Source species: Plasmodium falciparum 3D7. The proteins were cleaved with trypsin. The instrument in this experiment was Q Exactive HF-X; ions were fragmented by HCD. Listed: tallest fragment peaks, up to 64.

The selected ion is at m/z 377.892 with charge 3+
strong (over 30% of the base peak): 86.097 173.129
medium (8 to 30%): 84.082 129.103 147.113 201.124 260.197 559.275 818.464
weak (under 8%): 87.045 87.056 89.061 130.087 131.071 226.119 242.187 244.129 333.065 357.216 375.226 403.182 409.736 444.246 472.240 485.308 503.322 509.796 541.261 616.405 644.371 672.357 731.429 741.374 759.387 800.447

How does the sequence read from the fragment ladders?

The precursor has m/z 377.892 and charge 3+, which gives a neutral mass of 1130.654 Da.

y series (read from the C-terminus; start 19.018, water plus a proton):
y1 147.113: +128.095 = K
y2 260.197: +113.084 = L/I
y3 375.226: +115.029 = D
y4 503.322: +128.096 = K
y5 616.405: +113.083 = L/I
y6 731.429: +115.024 = D
y7 818.464: +87.035 = S
Last y -> MH+ (whole peptide): 313.20 = a stretch that the mass alone does not identify

These singly charged ions give only part of the sequence: (313.20 Da)SDLKDLK. Each L may be isoleucine.

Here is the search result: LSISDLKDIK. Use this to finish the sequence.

- LSI: calculated 313.200, observed 313.20
Peptide mass: 1130.655 Da (calculated).

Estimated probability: 0.99
Assignments: 86.10 is imm. L/I, 173.13 is a2, 260.20 is y2, 129.10 is y1-H2O, 818.46 is y7, 147.11 is y1, 201.12 is b2, 84.08 is imm. K-NH3, 130.09 is y1-NH3, 616.41 is y5, 357.22 is y3-H2O, 242.19 is y2-H2O, 375.23 is y3, 503.32 is y4, 731.43 is y6, 244.13 is internal-KD, 472.24 is internal-DLKD, 403.18 is internal-SISD, 509.80 is y9++, 444.25 is internal-SDLK, 409.74 is y7++, 800.45 is y7-H2O, 485.31 is y4-H2O